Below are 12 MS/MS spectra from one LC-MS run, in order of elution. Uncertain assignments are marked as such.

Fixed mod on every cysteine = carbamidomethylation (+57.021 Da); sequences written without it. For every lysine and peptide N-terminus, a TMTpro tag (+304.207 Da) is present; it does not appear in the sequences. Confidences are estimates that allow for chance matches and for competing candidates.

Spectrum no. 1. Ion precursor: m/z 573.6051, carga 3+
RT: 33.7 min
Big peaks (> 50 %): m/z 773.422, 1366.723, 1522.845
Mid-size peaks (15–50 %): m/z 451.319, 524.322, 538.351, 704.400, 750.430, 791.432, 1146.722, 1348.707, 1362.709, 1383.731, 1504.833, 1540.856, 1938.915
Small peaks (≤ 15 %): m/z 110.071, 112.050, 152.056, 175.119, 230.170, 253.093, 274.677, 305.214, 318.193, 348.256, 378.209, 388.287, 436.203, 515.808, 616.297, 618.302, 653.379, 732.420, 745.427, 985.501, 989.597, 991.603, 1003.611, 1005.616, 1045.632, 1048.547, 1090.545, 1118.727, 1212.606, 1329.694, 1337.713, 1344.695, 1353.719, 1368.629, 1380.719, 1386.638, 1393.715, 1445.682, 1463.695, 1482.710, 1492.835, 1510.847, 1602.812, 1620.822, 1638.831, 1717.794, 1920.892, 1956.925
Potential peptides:
1) SRSS[Phospho]S[Phospho]PDSK	80%
2) SRS[Phospho]SS[Phospho]PDSK	10%
Marked peaks (best match):
mz,ion
451.319,y1 +K
538.351,y2 +S
653.379,y3 +D
750.430,y4 +P
274.677,b2^2+ +SR
318.193,b3^2+ +S
732.420,y4-18
704.400,b4-98
436.203,b5-98^2+
305.214,intact tag

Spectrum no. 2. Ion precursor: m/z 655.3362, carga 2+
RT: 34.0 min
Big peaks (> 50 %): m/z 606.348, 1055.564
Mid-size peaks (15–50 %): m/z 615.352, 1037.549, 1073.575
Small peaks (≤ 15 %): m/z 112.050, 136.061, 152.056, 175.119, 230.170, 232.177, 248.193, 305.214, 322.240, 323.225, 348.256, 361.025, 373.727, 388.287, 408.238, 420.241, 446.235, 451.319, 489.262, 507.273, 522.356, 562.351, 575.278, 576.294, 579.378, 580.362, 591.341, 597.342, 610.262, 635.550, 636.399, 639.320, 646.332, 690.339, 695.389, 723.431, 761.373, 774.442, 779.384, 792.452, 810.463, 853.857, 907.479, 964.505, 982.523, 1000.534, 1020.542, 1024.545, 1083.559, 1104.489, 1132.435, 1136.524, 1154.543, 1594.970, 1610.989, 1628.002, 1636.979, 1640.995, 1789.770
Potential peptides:
1) DS[Phospho]SGGAK	75%
2) DSS[Phospho]GGAK	20%
Marked peaks (best match):
mz,ion
451.319,y1 +K
522.356,y2 +A
579.378,y3 +G
636.399,y4 +G
723.431,y5 +S
420.241,b1 +D
562.351,y3-17
792.452,y6-98
489.262,b2-98
576.294,b3-98
690.339,b5-98
761.373,b6-98
606.348,precursor-98^2+
646.332,precursor-18^2+
305.214,intact tag

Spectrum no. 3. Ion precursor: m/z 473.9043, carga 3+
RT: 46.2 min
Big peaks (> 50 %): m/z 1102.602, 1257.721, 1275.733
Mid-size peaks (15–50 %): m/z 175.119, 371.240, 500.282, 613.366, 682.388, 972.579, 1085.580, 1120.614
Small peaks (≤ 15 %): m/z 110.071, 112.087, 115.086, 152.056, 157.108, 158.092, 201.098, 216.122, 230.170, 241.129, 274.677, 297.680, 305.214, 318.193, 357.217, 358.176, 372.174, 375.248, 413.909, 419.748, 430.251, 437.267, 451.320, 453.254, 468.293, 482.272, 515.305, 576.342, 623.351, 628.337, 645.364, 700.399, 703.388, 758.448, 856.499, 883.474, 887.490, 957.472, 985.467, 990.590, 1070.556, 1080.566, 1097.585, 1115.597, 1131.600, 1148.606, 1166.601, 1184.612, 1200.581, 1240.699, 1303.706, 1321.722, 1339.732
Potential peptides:
1) DRS[Phospho]LEIM[Oxidation]R	90%
Mods: phosphorylation on S3 and oxidation on M7 | Calculated monoisotopic mass: 1418.6914 Da | Precursor error: -0.2 ppm | Cleavages seen: 4 of 7 | Order not fixed by the main ion series: D1-R2, L4-E5, I6-M7
Marked peaks:
mz,ion
175.119,y1 +R
576.342,b2 +DR
372.174,b3^2+ +S[Phospho]
985.467,b5 +LE
157.108,y1-18
158.092,y1-17
371.240,y3-64
500.282,y4-64
613.366,y5-64
645.364,b3-98
758.448,b4-98
887.490,b5-98
957.472,a5
112.087,immonium R-17
305.214,intact tag

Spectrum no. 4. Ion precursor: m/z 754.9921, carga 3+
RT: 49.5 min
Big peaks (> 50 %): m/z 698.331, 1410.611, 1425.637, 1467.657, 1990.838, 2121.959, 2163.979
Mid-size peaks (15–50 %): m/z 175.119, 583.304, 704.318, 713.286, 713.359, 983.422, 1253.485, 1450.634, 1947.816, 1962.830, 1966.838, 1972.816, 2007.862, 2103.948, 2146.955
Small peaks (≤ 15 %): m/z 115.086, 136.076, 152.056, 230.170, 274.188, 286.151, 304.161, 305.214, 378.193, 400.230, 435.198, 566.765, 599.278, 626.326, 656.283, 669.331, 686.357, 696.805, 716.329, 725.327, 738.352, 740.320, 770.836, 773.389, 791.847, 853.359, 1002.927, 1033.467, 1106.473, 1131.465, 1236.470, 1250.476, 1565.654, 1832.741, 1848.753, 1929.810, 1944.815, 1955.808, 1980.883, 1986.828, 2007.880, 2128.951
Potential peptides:
1) YDDYRDYDS[Phospho]PERER	99%
Mods: phosphorylation on S9 | Calculated monoisotopic mass: 2261.9551 Da | Precursor error: -0.3 ppm | Cleavages seen: 7 of 13 | Order not fixed by the main ion series: Y1-D2, Y4-D6, Y7-D8, P10-R12
Marked peaks:
mz,ion
175.119,y1 +R
304.161,y2 +E
686.357,y5 +PER
853.359,y6 +S[Phospho]
583.304,b2 +YD
698.331,b3 +D
566.765,b6^2+ +YRD
1410.611,b8 +YD
286.151,y2-18
669.331,y5-17
378.193,y6-98^2+
1033.467,y8-98
1467.657,y11-98
791.847,y12-98^2+
696.805,b8-18^2+
740.320,b9-98^2+
435.198,internal-DYR
136.076,immonium Y
305.214,intact tag

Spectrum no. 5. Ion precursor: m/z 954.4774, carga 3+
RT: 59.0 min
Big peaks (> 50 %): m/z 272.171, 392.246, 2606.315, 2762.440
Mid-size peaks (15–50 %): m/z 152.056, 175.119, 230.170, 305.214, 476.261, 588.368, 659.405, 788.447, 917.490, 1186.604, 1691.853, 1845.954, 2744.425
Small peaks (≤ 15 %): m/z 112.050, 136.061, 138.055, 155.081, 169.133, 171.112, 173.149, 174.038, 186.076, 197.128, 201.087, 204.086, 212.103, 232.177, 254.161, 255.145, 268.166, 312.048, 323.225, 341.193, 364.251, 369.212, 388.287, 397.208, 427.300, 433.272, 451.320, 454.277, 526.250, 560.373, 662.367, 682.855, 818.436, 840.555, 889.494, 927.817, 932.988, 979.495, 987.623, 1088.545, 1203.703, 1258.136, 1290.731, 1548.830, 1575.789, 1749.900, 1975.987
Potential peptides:
1) SPVAEEPGGSGSNSSETKLS[Phospho]PR	99%
Mods: phosphorylation on S20 | Calculated monoisotopic mass: 2860.4101 Da | Precursor error: +0.1 ppm | Cleavages seen: 7 of 21 | Order not fixed by the main ion series: P2-V3, P7-S20
Marked peaks:
mz,ion
175.119,y1 +R
272.171,y2 +P
392.246,b1 +S
588.368,b3 +PV
659.405,b4 +A
788.447,b5 +E
917.490,b6 +E
254.161,y2-18
255.145,y2-17
341.193,y3-98
454.277,y4-98
987.623,y6-98
1203.703,y8-98
1290.731,y9-98
1548.830,y12-98
818.436,y13-98^2+
1749.900,y15-98
1975.987,y17-98
1088.545,y19-98^2+
1186.604,y21-98^2+
364.251,a1
560.373,a3
889.494,a6
155.081,internal-PG
169.133,internal-PV-28
171.112,internal-VA
197.128,internal-PV
201.087,internal-AE
212.103,internal-PGG
268.166,internal-PVA
397.208,internal-PVAE
526.250,internal-PVAEE
305.214,intact tag

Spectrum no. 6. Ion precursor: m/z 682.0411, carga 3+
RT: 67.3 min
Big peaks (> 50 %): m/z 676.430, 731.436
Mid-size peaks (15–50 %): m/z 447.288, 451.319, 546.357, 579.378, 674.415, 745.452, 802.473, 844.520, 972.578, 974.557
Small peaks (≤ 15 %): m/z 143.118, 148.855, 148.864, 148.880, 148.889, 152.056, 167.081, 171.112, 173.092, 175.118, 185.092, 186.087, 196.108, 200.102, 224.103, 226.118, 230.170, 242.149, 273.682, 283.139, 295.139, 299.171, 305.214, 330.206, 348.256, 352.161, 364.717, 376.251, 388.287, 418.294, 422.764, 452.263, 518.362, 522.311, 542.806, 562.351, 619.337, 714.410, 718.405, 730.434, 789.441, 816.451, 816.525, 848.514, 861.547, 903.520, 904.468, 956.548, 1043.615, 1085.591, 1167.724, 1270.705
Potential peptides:
1) AAVQGLQATGS[Phospho]PQK	99%
Mods: phosphorylation on S11 | Calculated monoisotopic mass: 2043.1011 Da | Precursor error: +0.2 ppm | Cleavages seen: 11 of 13 | Order not fixed by the main ion series: T9-S11
Marked peaks:
mz,ion
451.319,y1 +K
579.378,y2 +Q
676.430,y3 +P
376.251,b1 +A
447.288,b2 +A
546.357,b3 +V
674.415,b4 +Q
731.436,b5 +G
844.520,b6 +L
972.578,b7 +Q
1043.615,b8 +A
562.351,y2-17
330.206,y3-17^2+
745.452,y4-98
802.473,y5-98
903.520,y6-98
452.263,y6-98^2+
974.557,y7-98
714.410,b5-17
1270.705,b11-98
348.256,a1
518.362,a3
816.525,a6
143.118,internal-AV-28
171.112,internal-AV
173.092,internal-AT
186.087,internal-QG
200.102,internal-QA
226.118,internal-PQ
242.149,internal-LQ
299.171,internal-AVQ
305.214,intact tag

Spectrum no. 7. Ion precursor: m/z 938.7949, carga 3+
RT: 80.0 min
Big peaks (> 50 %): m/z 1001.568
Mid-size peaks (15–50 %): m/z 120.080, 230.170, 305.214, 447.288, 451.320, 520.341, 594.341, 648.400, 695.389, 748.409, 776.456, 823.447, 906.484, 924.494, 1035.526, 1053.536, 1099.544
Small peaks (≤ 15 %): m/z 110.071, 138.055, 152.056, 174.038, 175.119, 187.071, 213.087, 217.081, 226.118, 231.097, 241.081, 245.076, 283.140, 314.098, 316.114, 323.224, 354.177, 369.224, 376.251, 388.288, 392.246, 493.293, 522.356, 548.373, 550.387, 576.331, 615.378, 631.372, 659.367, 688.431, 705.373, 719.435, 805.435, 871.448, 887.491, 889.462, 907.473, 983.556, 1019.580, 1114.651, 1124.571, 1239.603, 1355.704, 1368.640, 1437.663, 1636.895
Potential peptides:
1) STTTQTEADESFLPQGAQS[Phospho]K	99%
Mods: phosphorylation on S19 | Calculated monoisotopic mass: 2813.3617 Da | Precursor error: +0.4 ppm | Cleavages seen: 12 of 19 | Order not fixed by the main ion series: S11-L13, P14-S19
Marked peaks:
mz,ion
451.320,y1 +K
1099.544,y7
392.246,b1 +S
493.293,b2 +T
594.341,b3 +T
695.389,b4 +T
823.447,b5 +Q
924.494,b6 +T
1053.536,b7 +E
1124.571,b8 +A
1239.603,b9 +D
1368.640,b10 +E
520.341,y2-98
648.400,y3-98
719.435,y4-98
776.456,y5-98
1001.568,y7-98
1114.651,y8-98
576.331,b3-18
805.435,b5-18
906.484,b6-18
907.473,b6-17
1035.526,b7-18
1437.663,b11-18
187.071,internal-AD
213.087,internal-TE-18
217.081,internal-ES
226.118,internal-PQ
231.097,internal-TE
245.076,internal-DE
283.140,internal-PQG
316.114,internal-EAD
354.177,internal-PQGA
120.080,immonium F
305.214,intact tag

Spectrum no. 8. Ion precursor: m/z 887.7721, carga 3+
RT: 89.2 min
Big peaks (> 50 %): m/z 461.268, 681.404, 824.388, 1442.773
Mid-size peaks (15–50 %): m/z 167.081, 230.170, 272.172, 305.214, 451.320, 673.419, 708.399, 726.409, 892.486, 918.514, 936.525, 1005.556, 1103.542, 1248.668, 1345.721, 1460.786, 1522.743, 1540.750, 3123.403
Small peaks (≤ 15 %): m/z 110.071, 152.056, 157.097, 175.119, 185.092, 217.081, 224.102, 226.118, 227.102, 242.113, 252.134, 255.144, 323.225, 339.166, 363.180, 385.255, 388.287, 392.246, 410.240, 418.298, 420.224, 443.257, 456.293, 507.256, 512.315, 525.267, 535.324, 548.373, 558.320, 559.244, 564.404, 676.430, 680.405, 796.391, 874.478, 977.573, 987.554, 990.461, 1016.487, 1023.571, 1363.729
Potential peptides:
1) SS[Phospho]PPAPSLPPGSVS[Phospho]PGTPQALPR	65%
2) SS[Phospho]PPAPSLPPGSVSPGT[Phospho]PQALPR	25%
Marked peaks (best match):
mz,ion
175.119,y1 +R
272.172,y2 +P
385.255,y3 +L
456.293,y4 +A
681.404,y6 +PQ
936.525,y9 +PGT
1540.750,y15
392.246,b1 +S
559.244,b2 +S[Phospho]
824.388,b5 +PPA
255.144,y2-17
918.514,y9-18
1005.556,y10-98
1248.668,y13-98
1345.721,y14-98
1442.773,y15-98
1522.743,y15-18
461.268,b2-98
558.320,b3-98
726.409,b5-98
990.461,b7-18
1023.571,b8-98
796.391,a5
157.097,internal-PS-28
167.081,internal-PS-18
185.092,internal-PS
224.102,internal-PGS-18
226.118,internal-PQ
242.113,internal-PGS
252.134,internal-PPG
339.166,internal-PPGS
410.240,internal-PQAL
305.214,intact tag

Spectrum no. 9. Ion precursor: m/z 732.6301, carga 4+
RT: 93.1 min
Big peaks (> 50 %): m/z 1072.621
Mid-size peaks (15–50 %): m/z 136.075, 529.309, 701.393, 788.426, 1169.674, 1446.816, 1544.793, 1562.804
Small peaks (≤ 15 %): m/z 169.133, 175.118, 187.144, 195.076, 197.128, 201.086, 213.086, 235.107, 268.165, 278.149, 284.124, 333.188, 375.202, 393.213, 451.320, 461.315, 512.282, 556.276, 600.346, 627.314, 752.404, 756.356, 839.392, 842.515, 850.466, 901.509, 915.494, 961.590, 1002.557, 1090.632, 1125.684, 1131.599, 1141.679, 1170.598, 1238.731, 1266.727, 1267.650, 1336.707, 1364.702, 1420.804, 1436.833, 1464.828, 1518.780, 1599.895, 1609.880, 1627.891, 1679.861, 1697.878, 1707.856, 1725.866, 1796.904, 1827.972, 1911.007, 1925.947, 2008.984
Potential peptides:
1) RPLGNFT[Phospho]PPPTYAETLSTAPVASR	99%
Mods: phosphorylation on T7 | Calculated monoisotopic mass: 2926.4915 Da | Precursor error: -0.1 ppm | Cleavages seen: 16 of 23 | Order not fixed by the main ion series: P2-N5, F6-T7, P10-T11, P20-V21, A22-S23
Marked peaks:
mz,ion
175.118,y1 +R
333.188,y3 +AS
529.309,y5 +PV
600.346,y6 +A
701.393,y7 +T
788.426,y8 +S
901.509,y9 +L
1002.557,y10 +T
1131.599,y11 +E
461.315,b1 +R
842.515,b5
1170.598,b7 +FT[Phospho]
1267.650,b8 +P
1364.702,b9 +P
1562.804,b11 +PT
1725.866,b12 +Y
1796.904,b13 +A
1925.947,b14 +E
512.282,y5-17
1072.621,b7-98
1169.674,b8-98
1266.727,b9-98
1464.828,b11-98
1544.793,b11-18
1627.891,b12-98
1707.856,b12-18
1827.972,b14-98
2008.984,b15-18
1336.707,a9
1697.878,a12
169.133,internal-PV-28
197.128,internal-PV
201.086,internal-AE
235.107,internal-YA
268.165,internal-PLG
393.213,internal-PPPT
556.276,internal-PPPTY
627.314,internal-PPPTYA
136.075,immonium Y

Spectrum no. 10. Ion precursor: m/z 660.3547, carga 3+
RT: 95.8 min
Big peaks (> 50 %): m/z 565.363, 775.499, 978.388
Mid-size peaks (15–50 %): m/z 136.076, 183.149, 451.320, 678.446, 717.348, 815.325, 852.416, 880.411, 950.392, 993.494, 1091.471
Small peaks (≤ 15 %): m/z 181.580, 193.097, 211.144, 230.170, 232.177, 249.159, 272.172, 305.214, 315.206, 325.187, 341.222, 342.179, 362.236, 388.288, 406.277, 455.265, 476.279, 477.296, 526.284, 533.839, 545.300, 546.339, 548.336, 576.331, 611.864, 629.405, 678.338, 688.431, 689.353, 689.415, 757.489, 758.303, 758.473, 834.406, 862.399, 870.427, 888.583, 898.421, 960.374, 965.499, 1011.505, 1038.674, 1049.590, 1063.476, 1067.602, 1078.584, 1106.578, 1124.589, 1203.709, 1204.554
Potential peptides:
1) GNS[Phospho]DGYIIPINK	99%
Mods: phosphorylation on S3 | Calculated monoisotopic mass: 1978.0422 Da | Precursor error: +0.0 ppm | Cleavages seen: 10 of 11 | Order not fixed by the main ion series: S3-D4
Marked peaks:
mz,ion
451.320,y1 +K
565.363,y2 +N
678.446,y3 +I
775.499,y4 +P
888.583,y5 +I
362.236,b1 +G
476.279,b2 +N
758.303,b4 +S[Phospho]D
815.325,b5 +G
978.388,b6 +Y
1091.471,b7 +I
1204.554,b8 +I
548.336,y2-17
757.489,y4-18
758.473,y4-17
545.300,b3-98
717.348,b5-98
880.411,b6-98
960.374,b6-18
993.494,b7-98
1106.578,b8-98
950.392,a6
1063.476,a7
183.149,internal-IP-28
211.144,internal-IP
325.187,internal-PIN
136.076,immonium Y
305.214,intact tag

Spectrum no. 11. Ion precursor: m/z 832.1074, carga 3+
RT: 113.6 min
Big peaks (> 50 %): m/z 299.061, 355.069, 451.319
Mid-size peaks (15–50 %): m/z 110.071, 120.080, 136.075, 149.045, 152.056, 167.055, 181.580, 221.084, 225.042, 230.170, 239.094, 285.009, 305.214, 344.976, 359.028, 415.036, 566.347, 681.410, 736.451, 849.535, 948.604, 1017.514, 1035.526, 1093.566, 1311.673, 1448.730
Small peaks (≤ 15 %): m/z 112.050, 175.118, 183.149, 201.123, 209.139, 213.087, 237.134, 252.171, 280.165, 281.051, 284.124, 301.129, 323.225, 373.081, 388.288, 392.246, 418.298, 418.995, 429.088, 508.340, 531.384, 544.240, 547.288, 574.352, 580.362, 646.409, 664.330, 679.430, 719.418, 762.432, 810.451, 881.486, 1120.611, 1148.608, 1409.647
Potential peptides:
1) SLS[Phospho]TSGESLYHVLGLDK	70%
2) SLSTS[Phospho]GESLYHVLGLDK	15%
3) SLST[Phospho]SGESLYHVLGLDK	10%
4) SLSTSGES[Phospho]LYHVLGLDK	5%
Marked peaks (best match):
mz,ion
451.319,y1 +K
566.347,y2 +D
679.430,y3 +L
736.451,y4 +G
849.535,y5 +L
948.604,y6 +V
681.410,y9^2+ +LYH
392.246,b1 +S
1409.647,b10
719.418,y4-17
574.352,b3-98
762.432,b5-98
1035.526,b8-98
1148.608,b9-98
1311.673,b10-98
1448.730,b11-98
110.071,immonium H
136.075,immonium Y
305.214,intact tag

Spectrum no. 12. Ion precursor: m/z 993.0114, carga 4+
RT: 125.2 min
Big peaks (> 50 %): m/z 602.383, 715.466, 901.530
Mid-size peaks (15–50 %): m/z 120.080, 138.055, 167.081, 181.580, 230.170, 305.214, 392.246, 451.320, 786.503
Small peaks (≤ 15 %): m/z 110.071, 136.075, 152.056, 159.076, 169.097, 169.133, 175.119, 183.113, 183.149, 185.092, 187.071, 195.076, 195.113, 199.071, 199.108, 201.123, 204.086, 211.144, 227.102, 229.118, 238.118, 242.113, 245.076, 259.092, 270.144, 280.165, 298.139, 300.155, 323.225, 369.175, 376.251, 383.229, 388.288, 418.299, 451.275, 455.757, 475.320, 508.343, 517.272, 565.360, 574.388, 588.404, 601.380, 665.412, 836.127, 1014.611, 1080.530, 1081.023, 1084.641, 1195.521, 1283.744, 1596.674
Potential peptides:
1) SPIIADLS[Phospho]LSLPSIPEVASDDERVDEVGDGGK	35%
2) SPIIADLSLS[Phospho]LPSIPEVASDDERVDEVGDGGK	25%
3) SPIIADLSLSLPS[Phospho]IPEVASDDERVDEVGDGGK	10%
4) SPIIADLSLSLPSIPEVAS[Phospho]DDERVDEVGDGGK	10%
Marked peaks (best match):
mz,ion
451.320,y1 +K
508.343,y2 +G
565.360,y3 +G
392.246,b1 +S
602.383,b3 +PI
715.466,b4 +I
786.503,b5 +A
901.530,b6 +D
1014.611,b7 +L
1081.023,y18-17^2+
1283.744,b10-98
574.388,a3
159.076,internal-AS
167.081,internal-PS-18
183.113,internal-LS-18
183.149,internal-PI-28
185.092,internal-PS
187.071,internal-AD
199.108,internal-PE-28
201.123,internal-LS
211.144,internal-PI
227.102,internal-PE
229.118,internal-DL
245.076,internal-DE
300.155,internal-IAD
305.214,intact tag

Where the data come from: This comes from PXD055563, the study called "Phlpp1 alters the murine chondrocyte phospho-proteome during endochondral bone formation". Sample: Mus musculus. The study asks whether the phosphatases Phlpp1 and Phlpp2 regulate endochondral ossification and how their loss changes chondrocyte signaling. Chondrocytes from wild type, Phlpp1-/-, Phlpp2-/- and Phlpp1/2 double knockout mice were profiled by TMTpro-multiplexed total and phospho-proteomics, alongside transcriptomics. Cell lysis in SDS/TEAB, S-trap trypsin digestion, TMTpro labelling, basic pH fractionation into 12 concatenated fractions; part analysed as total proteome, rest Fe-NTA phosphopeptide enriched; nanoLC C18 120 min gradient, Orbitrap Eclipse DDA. Conditions of this sample: material: chondrocytes; extract: phosphopeptide enriched (Fe-NTA); fraction: 02. Cleaved with trypsin.